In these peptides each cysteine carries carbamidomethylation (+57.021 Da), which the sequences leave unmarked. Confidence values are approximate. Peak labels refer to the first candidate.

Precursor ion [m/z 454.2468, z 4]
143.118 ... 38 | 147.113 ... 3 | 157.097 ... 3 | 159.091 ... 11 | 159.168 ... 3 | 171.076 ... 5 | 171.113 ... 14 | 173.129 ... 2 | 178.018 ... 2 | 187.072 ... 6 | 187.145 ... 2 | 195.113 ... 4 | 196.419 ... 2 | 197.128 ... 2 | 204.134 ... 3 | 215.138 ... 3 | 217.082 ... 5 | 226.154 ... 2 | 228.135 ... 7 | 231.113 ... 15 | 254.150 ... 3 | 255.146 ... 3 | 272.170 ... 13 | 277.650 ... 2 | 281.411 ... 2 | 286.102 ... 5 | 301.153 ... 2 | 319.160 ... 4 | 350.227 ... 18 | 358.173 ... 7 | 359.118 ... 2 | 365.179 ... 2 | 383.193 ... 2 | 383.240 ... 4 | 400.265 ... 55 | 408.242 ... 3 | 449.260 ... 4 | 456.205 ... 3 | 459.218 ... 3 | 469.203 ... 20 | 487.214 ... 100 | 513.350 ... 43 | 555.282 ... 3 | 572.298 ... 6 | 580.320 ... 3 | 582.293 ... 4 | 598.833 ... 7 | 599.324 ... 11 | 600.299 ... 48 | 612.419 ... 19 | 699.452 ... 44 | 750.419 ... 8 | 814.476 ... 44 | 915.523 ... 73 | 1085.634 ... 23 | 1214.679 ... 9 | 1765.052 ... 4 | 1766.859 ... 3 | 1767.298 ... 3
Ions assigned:
m/z 143.118: internal GL-CO
m/z 147.113: y1
m/z 171.076: b4-NH3++
m/z 171.113: internal GL
m/z 187.072: internal GE
m/z 187.145: internal LT-CO
m/z 197.128: internal LT-H2O
m/z 215.138: internal LT
m/z 217.082: internal TD
m/z 301.153: b3
m/z 350.227: y6++
m/z 358.173: b4
m/z 359.118: internal GDGE
m/z 365.179: b7++
m/z 383.240: y3-NH3
m/z 400.265: y3
m/z 449.260: y8-H2O++
m/z 459.218: a5
m/z 469.203: b5-H2O
m/z 487.214: b5
m/z 513.350: y4
m/z 582.293: b6-H2O
m/z 598.833: y11-H2O++
m/z 599.324: y11-NH3++
m/z 600.299: b6
m/z 612.419: y5
m/z 699.452: y6
m/z 814.476: y7
m/z 915.523: y8
m/z 1085.634: y10
m/z 1214.679: y11
Leading candidate: KGDGEIEGLTDSVLPRK - 0.99
Elemental formula: C77H132N22O28 | Error: -0.0 ppm | Share of listed intensity explained: 83% | Cleavages seen: 12 of 16 | Species: Caenorhabditis elegans | Precursor neutral mass: 1812.958 Da

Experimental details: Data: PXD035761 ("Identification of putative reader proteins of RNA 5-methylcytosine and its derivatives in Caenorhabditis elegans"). Sample origin: Caenorhabditis elegans. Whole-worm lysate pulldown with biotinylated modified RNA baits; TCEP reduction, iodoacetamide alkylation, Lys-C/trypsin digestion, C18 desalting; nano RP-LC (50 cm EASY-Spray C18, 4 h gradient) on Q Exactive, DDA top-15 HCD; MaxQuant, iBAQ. Sample details: material: whole worm lysate, RNA bait pulldown; time: gravid adult; medium: NGM plates with E. coli HB101. Proteolysis was carried out with trypsin. Instrument: Q Exactive. Fragment peaks have been charge-reduced to 1+ wherever their charge could be determined.